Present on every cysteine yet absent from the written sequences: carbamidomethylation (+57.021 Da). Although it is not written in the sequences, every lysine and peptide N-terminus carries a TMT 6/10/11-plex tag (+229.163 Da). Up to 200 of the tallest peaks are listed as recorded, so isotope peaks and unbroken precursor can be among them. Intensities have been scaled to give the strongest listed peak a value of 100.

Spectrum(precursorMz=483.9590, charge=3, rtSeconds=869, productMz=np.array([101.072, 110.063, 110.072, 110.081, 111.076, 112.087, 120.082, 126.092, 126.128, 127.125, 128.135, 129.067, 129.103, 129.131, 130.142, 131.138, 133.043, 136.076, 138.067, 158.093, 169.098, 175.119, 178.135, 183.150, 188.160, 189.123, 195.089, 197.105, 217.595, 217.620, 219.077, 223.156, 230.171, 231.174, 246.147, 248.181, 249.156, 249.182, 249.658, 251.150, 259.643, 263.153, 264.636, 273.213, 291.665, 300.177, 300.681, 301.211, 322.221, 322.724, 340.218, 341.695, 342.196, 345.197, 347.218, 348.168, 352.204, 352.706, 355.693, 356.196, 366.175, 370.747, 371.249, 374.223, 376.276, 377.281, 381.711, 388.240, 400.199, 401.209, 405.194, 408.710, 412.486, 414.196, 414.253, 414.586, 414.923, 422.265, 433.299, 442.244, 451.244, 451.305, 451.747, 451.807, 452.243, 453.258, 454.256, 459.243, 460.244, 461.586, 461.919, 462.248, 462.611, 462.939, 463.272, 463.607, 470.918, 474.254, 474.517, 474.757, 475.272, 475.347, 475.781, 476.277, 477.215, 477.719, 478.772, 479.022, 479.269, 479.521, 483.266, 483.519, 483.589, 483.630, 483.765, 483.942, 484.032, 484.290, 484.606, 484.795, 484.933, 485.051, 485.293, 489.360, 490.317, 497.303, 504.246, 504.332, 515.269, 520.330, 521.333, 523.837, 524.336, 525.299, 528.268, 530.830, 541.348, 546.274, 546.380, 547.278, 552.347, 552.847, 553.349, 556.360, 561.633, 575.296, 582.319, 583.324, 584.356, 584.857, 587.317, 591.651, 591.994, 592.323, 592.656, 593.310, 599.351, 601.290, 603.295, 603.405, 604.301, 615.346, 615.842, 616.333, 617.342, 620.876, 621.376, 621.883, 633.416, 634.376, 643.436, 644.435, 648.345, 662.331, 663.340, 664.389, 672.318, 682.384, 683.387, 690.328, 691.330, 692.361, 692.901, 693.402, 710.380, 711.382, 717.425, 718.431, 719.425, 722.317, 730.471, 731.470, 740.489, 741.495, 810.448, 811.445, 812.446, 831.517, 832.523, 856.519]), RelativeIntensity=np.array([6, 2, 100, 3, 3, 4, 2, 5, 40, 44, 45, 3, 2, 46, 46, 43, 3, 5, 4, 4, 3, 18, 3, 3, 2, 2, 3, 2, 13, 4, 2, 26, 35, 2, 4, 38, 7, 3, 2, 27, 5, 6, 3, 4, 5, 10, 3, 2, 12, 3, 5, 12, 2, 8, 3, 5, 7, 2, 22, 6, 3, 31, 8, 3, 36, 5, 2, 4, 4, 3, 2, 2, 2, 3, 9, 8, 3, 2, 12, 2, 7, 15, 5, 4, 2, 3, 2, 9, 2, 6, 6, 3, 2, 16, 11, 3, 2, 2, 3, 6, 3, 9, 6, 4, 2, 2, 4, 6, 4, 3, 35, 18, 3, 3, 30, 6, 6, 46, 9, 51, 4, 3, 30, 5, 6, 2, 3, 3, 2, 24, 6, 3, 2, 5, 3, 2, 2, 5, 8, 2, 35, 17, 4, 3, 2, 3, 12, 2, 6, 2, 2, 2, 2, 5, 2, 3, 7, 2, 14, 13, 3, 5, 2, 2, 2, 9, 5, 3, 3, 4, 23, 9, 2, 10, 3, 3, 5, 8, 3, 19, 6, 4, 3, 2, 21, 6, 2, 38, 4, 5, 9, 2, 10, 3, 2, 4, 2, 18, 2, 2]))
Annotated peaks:
376.276  y1+
475.347  y2+
546.380  y3+
643.436  y4+
322.221  y4++
740.489  y5+
370.747  y5++
301.211  b1+
388.240  b2+
525.299  b3+
263.153  b3++
582.319  b4+
291.665  b4++
710.380  b5+
355.693  b5++
273.213  a1+
497.303  a3+
682.384  a5+
101.072  Q immonium
110.072  H immonium
230.171  whole tag
126.128  reporter ion
127.125  reporter ion
128.135  reporter ion
129.131  reporter ion
130.142  reporter ion
131.138  reporter ion
111.076  H immonium 13C
231.174  whole tag 13C
322.724  y4++ 13C
356.196  b5++ 13C
371.249  y5++ 13C
377.281  y1+ 13C
583.324  b4+ 13C
644.435  y4+ 13C
683.387  a5+ 13C
711.382  b5+ 13C
741.495  y5+ 13C
Proposed peptide: ASHGQPPAVK, probability 99%
Chemical formula: C59[13C]8H110N16[15N]2O17 | Calculated monoisotopic mass: 1448.8505 Da | Mass error: +3.2 ppm | Share of listed intensity explained: 38% | Bonds covered: 9 of 9 | Measured neutral mass: 1448.855 Da | Order not shown by the fragments: none

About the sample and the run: Species sampled: Rattus norvegicus. Experimental condition: material: adenohypophysis; multiplexed conditions: negative control and GnRH (gonadorelin) treated. Proteins were proteolysed with trypsin. Precursors were fragmented using HCD; instrument: Q Exactive HF.